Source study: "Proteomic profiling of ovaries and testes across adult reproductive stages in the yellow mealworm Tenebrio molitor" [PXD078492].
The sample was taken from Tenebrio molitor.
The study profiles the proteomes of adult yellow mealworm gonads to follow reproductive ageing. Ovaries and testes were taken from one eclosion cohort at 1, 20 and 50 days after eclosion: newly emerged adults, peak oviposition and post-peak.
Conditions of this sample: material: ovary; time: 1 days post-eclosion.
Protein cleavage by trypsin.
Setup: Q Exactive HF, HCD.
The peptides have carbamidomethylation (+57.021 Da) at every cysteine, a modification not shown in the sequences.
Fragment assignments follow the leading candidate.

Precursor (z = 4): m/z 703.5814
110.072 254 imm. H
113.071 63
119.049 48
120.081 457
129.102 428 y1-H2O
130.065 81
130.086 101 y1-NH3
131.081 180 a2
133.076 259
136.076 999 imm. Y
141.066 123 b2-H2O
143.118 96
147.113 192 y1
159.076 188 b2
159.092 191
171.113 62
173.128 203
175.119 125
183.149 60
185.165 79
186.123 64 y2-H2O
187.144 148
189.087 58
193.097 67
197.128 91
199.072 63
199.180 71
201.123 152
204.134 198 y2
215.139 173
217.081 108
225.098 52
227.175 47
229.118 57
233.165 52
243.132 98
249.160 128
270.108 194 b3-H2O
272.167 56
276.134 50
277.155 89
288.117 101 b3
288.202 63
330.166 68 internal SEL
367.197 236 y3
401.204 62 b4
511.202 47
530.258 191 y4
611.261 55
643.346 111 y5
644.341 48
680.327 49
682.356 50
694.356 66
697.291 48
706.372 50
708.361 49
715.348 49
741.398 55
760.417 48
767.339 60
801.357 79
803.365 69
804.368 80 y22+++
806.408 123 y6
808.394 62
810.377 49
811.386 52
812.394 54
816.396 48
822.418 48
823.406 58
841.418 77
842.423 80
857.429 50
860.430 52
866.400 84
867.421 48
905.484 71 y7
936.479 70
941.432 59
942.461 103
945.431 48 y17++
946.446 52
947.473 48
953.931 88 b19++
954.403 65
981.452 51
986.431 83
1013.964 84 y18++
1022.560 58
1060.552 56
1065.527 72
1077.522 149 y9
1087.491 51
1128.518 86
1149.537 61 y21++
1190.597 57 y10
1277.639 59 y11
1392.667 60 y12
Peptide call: ASELLAAEHGSDTHDSLGDVYLYYGK
Reliability: very high
Molecular formula: C124H183N31O44 | Calculated monoisotopic mass: 2810.3035 Da | Protein match: Tetratricopeptide SHNi-TPR domain-containing protein (GEV33_011727, A0A8J6H3D8) | Organism: Tenebrio molitor | Residues the ladder does not order: A1-S2, A6-E8, G10-H14, G18-D19